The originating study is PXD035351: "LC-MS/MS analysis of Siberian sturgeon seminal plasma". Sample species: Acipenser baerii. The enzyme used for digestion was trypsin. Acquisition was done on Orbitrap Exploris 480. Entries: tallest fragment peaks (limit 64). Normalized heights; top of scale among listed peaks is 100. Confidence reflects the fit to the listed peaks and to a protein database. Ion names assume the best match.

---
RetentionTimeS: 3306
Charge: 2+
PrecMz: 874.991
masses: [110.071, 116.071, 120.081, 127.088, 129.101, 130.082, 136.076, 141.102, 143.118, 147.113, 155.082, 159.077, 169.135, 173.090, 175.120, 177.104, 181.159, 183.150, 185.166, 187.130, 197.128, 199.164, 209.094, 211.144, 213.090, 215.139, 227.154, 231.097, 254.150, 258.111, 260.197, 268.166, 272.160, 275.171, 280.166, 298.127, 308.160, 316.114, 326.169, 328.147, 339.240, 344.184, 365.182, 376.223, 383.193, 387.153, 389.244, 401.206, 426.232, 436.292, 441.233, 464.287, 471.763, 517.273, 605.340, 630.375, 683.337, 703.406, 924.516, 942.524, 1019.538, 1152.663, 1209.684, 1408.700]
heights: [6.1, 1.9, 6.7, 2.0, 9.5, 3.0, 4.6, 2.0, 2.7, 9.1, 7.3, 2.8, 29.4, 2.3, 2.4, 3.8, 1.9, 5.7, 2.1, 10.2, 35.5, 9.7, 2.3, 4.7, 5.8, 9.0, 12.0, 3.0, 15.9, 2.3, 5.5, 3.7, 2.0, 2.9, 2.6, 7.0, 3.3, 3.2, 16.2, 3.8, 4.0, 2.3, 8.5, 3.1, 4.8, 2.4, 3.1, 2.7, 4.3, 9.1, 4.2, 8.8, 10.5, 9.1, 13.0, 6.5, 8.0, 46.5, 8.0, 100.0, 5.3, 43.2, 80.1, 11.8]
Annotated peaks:
- y1, 147.113
- y2, 260.197
- y3, 389.244
- y5, 630.375
- y8, 942.524
- y8 2+, 471.763
- y10, 1152.663
- y11, 1209.684
- y11 2+, 605.340
- y13 2+, 703.406
- b2, 215.139
- b3, 344.184
- b4, 441.233
- y1-H2O, 129.101
- y8-H2O, 924.516
- b2-H2O, 197.128
- b3-H2O, 326.169
- internal-GP-CO, 127.088
- internal-GP, 155.082
- internal-PL-CO, 183.150
- internal-PL, 211.144
- internal-TE, 231.097
- internal-PVG, 254.150
- internal-GPL, 268.166
- internal-TEP, 328.147
- internal-EPVG, 383.193
- internal-LPNT, 426.232
- internal-PVGPL, 464.287
- internal-PNTLQE, 683.337
ID: LTEPVGPLPNTLQELK
Est. probability: 99%
Not ruled out: -
Modifications: none; Molecular formula: C79H133N19O25; Monoisotopic mass: 1747.9720 Da; Cleavages seen: 10 of 15; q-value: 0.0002